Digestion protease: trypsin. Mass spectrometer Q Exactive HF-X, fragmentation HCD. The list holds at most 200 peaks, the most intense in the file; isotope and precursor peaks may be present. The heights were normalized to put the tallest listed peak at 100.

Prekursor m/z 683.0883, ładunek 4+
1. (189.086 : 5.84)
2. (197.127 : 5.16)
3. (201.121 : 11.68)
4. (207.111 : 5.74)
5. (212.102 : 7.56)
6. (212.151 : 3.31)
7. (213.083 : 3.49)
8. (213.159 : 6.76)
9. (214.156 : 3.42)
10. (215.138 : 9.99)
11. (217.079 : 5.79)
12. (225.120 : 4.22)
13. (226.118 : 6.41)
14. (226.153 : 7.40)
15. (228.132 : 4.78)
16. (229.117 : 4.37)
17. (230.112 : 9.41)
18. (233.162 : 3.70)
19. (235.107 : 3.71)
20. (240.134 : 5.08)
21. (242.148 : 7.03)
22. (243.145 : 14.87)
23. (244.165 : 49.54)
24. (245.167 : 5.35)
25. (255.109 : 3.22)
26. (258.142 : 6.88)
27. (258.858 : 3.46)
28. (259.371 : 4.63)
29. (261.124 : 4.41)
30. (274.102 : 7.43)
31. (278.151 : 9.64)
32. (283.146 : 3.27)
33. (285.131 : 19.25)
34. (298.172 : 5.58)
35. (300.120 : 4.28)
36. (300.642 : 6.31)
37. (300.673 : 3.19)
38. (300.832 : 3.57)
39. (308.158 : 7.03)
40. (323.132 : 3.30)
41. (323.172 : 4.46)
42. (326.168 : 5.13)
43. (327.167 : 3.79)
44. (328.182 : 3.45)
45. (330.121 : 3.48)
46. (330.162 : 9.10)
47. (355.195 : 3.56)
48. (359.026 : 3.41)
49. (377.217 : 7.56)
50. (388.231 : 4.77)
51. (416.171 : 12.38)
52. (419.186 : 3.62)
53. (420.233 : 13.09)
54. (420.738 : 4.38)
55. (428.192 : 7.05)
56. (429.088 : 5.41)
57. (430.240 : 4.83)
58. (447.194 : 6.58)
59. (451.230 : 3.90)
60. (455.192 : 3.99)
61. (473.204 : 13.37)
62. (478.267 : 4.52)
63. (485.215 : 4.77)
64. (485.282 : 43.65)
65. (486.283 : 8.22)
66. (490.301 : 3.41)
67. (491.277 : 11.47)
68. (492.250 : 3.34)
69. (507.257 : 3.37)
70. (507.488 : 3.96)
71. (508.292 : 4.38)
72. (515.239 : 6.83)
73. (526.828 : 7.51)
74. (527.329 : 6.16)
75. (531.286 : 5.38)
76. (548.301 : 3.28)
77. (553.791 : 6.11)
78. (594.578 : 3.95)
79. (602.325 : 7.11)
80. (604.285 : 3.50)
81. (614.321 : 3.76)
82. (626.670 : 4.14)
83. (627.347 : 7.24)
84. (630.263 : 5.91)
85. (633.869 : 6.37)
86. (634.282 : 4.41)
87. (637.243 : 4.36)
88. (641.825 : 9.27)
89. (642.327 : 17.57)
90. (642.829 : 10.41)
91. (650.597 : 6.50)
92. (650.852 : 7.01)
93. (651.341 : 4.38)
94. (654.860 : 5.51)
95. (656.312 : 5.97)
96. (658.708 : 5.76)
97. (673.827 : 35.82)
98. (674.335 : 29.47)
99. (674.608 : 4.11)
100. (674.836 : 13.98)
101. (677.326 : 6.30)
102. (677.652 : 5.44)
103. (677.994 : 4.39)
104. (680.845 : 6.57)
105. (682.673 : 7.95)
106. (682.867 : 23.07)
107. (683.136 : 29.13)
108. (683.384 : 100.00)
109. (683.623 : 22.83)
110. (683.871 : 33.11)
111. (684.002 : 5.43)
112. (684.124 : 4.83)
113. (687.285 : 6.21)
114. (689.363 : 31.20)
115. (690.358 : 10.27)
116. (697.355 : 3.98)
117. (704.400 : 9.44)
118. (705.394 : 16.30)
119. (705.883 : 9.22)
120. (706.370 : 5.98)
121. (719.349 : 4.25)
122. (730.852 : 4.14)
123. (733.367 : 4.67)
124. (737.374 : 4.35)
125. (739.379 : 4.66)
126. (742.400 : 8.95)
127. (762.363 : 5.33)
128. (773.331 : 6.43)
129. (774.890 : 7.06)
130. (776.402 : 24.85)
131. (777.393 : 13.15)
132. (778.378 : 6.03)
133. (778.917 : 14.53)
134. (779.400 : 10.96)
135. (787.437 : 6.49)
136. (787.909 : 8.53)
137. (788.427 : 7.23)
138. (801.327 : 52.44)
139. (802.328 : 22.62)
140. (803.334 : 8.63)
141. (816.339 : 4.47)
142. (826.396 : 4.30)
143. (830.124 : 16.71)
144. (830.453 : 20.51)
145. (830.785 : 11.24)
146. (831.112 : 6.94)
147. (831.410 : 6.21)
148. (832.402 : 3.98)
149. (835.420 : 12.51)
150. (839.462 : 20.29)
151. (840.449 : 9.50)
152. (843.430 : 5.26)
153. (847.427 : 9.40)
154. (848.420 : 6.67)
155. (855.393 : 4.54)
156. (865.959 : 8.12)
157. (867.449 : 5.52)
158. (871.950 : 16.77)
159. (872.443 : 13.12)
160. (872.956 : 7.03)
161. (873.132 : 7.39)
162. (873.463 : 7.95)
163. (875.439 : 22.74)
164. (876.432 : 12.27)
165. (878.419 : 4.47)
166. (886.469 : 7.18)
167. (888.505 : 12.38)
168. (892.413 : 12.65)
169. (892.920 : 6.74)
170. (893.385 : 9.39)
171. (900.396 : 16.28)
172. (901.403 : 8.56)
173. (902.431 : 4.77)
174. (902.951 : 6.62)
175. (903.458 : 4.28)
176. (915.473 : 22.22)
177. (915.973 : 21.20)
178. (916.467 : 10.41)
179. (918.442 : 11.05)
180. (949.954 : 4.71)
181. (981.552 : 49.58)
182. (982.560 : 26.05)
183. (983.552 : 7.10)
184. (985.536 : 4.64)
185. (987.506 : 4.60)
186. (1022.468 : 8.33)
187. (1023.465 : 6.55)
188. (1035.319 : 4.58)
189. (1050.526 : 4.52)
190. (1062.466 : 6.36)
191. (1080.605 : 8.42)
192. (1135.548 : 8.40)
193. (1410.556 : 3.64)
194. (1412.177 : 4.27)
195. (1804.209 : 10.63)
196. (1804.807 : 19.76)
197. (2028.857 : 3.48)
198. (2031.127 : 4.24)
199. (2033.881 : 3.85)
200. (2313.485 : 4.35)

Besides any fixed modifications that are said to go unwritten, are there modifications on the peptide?
Negative.

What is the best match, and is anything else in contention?
FHMVDGNVSGEFTDLVPEKHIVMK, probability 0.99

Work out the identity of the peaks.
278.151: y2+, 377.217: y3+, 490.301: y4+, 981.552: y8+, 491.277: y8++, 1080.605: y9+, 654.860: y11++, 705.394: y12++, 778.917: y13++, 843.430: y14++, 871.950: y15++, 915.473: y16++, 1050.526: y19++, 285.131: b2+, 416.171: b3+, 515.239: b4+, 630.263: b5+, 687.285: b6+, 801.327: b7+, 900.396: b8+, 261.124: y2-NH3+, 485.215: b9-H2O++, 773.331: a7+, 274.102: internal SGE, 308.158: internal VPE-H2O, 326.168: internal VPE, 328.182: internal DLV, 330.162: internal TDL, 355.195: internal PEK, 492.250: internal PEKH, 704.400: internal PEKHIV, 802.328: b7+ M+1, 803.334: b7+ M+2, 901.403: b8+ M+1, 915.973: y16++ M+1, 916.467: y16++ M+2, 982.560: y8+ M+1

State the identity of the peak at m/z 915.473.
m/z 915.473: y16++, the last 16 residues (SGEFTDLVPEKHIVMK), charge 2+.

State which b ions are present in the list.
b2, b3, b4, b5, b6, b7 and b8.